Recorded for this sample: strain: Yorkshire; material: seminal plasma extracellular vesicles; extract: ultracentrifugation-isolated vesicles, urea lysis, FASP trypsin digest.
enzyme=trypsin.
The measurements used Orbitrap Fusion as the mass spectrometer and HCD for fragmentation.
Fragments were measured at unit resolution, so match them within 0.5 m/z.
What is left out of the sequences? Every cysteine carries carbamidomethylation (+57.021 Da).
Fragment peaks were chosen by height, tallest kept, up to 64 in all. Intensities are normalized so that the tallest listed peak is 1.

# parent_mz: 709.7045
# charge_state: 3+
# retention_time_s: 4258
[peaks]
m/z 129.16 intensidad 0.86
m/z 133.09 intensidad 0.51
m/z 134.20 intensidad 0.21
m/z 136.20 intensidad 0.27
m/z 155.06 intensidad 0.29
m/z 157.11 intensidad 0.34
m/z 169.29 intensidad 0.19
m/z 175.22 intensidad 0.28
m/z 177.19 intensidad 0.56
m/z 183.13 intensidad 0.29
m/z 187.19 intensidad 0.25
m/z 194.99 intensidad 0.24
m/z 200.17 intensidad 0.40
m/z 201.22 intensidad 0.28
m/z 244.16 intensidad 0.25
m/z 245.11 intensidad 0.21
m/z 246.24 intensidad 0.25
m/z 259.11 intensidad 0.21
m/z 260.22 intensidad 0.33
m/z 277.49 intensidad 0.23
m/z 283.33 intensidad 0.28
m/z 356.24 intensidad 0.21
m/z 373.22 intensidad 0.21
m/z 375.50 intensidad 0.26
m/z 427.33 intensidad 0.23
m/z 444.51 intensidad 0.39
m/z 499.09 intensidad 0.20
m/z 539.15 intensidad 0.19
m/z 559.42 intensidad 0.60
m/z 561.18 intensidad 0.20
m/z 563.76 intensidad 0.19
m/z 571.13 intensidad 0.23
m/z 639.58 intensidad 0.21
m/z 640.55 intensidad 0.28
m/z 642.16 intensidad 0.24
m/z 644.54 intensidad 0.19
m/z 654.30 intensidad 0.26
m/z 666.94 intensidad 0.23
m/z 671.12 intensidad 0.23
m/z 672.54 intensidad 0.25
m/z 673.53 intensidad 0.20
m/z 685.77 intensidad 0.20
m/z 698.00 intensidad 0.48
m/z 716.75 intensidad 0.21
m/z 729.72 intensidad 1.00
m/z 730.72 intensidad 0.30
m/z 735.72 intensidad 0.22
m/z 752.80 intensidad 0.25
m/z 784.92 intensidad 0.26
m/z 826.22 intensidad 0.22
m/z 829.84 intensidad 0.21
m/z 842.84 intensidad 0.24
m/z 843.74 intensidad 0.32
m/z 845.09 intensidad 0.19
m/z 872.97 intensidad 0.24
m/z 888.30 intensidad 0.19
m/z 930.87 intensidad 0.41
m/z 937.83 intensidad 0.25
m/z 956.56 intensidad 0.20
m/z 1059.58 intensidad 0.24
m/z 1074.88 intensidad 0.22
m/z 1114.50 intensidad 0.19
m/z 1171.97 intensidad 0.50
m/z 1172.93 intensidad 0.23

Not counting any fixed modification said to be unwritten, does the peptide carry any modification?
Yes, namely oxidation on M8.

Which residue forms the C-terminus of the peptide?
Arginine, R.

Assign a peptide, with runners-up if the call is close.
AQPSNPTM[+15.9949]LPTMIGLLAEAR (prob. 0.98)

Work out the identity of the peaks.
175.22 is y1, 200.17 is b2, 246.24 is y2, 375.50 is y3, 559.42 is y5, 672.54 is y6, 716.75 is y13++, 729.72 is y7, 730.72 is y7 iso1, 842.84 is y8, 843.74 is b8, 956.56 is b9, 1074.88 is y10, 1171.97 is y11, 1172.93 is y11 iso1

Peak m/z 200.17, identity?
m/z: 200.17 | Ion: b2 | Description: the first 2 residues (AQ), charge 1+

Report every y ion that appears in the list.
y1, y2, y3, y5, y6, y7, y8, y10, y11 and y13.

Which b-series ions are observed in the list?
b2, b8 and b9.